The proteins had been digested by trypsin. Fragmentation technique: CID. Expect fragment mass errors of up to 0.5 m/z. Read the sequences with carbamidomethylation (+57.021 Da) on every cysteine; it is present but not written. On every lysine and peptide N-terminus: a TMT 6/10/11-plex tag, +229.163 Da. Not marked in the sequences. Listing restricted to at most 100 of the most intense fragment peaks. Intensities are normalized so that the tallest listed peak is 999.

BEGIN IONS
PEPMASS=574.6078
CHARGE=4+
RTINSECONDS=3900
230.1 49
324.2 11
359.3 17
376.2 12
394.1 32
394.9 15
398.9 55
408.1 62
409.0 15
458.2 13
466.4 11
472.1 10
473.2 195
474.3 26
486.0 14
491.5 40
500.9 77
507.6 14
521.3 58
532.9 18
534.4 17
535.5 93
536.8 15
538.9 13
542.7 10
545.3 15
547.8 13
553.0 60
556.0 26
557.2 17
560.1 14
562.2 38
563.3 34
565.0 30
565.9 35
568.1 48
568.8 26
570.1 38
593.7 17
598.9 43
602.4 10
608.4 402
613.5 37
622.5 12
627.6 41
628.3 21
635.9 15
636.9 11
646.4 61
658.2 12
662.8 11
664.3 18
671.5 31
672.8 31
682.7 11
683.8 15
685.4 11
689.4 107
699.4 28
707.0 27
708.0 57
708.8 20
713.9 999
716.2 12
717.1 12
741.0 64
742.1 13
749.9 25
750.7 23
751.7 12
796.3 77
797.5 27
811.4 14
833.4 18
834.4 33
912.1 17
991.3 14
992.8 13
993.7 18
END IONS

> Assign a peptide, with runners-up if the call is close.
EVKPETKPPEPK, 0.99

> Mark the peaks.
608.4 is b10^3+; 473.2 is y2; 741.0 is y9^2+; 699.4 is y4; 474.3 is y2 13C

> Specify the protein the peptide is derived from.
Gamma-aminobutyric acid receptor subunit alpha-1 (GABRA1, P14867, Homo sapiens), residues 399 to 410 (other genes whose proteins hold it: 1).

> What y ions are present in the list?
y2, y4 and y9.